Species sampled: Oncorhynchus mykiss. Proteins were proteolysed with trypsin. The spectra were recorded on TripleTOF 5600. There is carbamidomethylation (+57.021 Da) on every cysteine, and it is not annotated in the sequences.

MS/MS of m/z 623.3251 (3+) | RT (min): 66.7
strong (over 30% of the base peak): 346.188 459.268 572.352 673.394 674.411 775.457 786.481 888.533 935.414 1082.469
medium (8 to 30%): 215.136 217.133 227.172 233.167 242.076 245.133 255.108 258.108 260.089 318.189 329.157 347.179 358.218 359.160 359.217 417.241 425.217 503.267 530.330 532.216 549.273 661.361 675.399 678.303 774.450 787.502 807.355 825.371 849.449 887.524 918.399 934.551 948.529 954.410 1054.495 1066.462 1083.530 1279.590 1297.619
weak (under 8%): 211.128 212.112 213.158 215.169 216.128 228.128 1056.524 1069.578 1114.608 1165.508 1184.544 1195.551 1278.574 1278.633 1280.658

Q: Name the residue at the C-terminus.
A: R, that is, arginine.

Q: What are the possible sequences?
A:
#1 KFGTDEEQFITILGNR | 0.99

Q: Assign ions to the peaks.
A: 258.108 [int(EQ)]; 329.157 [y3-NH3]; 346.188 [y3]; 459.268 [y4]; 549.273 [b5]; 572.352 [y5]; 673.394 [y6]; 678.303 [b6]; 786.481 [y7]; 807.355 [b7]; 918.399 [b8-NH3]; 935.414 [b8]; 1082.469 [b9]; 1195.551 [b10]; 1279.590 [b11-NH3]

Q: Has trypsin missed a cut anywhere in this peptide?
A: 1 (after K1).

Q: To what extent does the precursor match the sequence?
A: From the calculated m/z, 623.3231, an error of +3.2 ppm follows.

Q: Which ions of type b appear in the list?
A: b5, b6, b7, b8, b9 and b10.